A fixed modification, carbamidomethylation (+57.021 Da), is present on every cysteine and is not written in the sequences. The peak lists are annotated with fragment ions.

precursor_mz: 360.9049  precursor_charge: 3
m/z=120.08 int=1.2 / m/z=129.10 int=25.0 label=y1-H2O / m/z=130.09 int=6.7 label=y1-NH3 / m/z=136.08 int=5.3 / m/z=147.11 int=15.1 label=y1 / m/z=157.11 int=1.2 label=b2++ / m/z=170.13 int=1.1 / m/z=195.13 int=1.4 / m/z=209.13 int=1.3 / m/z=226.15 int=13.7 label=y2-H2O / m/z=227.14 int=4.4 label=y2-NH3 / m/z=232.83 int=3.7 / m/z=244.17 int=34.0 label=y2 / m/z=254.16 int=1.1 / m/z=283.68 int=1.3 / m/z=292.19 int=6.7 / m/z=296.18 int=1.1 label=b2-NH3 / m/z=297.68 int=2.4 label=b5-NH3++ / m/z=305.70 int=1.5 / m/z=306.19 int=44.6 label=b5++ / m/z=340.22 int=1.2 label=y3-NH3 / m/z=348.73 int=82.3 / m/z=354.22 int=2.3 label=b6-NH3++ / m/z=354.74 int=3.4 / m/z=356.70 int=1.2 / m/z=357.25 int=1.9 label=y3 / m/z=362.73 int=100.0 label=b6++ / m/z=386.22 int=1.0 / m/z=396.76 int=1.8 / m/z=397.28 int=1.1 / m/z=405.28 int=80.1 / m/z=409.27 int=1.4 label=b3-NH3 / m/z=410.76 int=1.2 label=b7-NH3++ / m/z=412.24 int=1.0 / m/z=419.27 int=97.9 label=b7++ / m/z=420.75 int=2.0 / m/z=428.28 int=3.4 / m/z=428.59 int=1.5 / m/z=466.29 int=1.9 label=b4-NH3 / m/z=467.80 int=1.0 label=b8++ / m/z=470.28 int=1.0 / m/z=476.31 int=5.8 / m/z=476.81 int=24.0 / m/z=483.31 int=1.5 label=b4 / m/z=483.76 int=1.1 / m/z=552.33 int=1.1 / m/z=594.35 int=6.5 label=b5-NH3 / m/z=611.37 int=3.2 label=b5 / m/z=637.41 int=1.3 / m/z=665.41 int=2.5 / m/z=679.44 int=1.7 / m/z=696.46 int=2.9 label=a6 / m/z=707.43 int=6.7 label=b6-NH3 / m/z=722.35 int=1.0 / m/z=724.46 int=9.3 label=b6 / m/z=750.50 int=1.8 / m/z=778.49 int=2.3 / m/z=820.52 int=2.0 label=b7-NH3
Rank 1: RRLGQLLPK (confidence 99%)
Modifications: none | Calculated monoisotopic mass: 1079.6927 Da | Precursor error: +0.1 ppm | From protein: Reticulocalbin-3 (LOC113501104, A0A7E5WB83) | Position in protein: 85-93 | Protein's organism: Trichoplusia ni | Residues whose order the peaks leave open: L3-G4

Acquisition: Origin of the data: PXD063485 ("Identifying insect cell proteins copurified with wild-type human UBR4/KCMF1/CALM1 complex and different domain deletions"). The biological material was derived from Trichoplusia ni. The protein sample was treated with trypsin for digestion. For these measurements the instrument was Orbitrap Exploris 480 and fragmentation was done by HCD.